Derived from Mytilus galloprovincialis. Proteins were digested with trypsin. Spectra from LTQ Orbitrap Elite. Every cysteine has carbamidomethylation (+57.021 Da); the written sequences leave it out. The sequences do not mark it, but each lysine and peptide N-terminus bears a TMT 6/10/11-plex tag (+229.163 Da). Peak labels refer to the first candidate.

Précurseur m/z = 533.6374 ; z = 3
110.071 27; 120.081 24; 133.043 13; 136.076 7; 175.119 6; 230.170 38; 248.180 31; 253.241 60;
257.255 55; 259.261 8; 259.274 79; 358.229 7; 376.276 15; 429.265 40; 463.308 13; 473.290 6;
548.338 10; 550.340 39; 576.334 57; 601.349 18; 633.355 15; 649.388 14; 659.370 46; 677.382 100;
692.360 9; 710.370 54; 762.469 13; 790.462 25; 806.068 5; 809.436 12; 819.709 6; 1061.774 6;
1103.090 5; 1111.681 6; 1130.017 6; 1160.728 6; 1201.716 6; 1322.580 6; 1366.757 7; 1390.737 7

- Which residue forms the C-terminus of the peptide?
  Residue: lysine (K).

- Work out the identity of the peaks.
  376.28 (y1); 463.31 (y2); 550.34 (y3); 710.37 (y4); 809.44 (y5); 358.23 (b2); 429.27 (b3); 576.33 (b4); 677.38 (b5); 790.46 (b6); 692.36 (y4-18); 659.37 (b5-18); 548.34 (a4); 649.39 (a5); 762.47 (a6); 120.08 (F immonium); 133.04 (C(cam) immonium); 230.17 (intact tag)

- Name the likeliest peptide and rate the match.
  {"AGAFTLVCSSK": "99%"}

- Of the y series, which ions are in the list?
  y1, y2, y3, y4 and y5.

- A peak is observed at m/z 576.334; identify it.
  That peak, m/z 576.334, is b4: the first 4 residues (AGAF), charge 1+.

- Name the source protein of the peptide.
  Aspartate aminotransferase (MGAL_10B071831, A0A8B6G9A0), residues 286 to 296.

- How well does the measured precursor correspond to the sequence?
  The m/z calculates to 533.6374, so the error is 0.0 ppm.